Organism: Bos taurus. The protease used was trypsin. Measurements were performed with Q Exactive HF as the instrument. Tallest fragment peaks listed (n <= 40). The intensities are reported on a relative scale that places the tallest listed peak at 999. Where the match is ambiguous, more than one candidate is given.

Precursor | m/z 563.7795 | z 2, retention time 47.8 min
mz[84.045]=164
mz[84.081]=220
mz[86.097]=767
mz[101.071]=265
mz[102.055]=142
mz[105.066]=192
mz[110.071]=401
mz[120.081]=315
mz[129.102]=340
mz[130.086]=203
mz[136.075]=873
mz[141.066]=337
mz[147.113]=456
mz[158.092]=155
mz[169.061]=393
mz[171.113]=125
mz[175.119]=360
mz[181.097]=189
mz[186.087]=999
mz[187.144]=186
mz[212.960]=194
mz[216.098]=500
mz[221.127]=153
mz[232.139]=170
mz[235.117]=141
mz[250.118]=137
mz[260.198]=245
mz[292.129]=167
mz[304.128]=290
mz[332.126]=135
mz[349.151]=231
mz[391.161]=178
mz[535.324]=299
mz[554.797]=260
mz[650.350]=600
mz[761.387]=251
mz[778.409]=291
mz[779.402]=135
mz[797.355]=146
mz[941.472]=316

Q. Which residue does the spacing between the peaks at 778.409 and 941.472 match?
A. The gap comes to 163.063. The residue that fits is tyrosine (Y), residue mass 163.063.

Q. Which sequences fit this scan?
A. ANYQDFQLK (99%)

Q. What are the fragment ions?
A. 147.113 is y(1), 260.198 is y(2), 535.324 is y(4), 650.350 is y(5), 778.409 is y(6), 941.472 is y(7), 186.087 is b(2), 349.151 is b(3), 129.102 is y(1)-H2O, 130.086 is y(1)-NH3, 761.387 is y(6)-NH3, 169.061 is b(2)-NH3, 332.126 is b(3)-NH3, 158.092 is a(2), 292.129 is internal YQ, 391.161 is internal QDF, 84.045 is immonium Q-NH3, 84.081 is immonium K-NH3, 86.097 is immonium L/I, 101.071 is immonium Q, 120.081 is immonium F, 136.075 is immonium Y

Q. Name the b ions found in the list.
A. b2 and b3.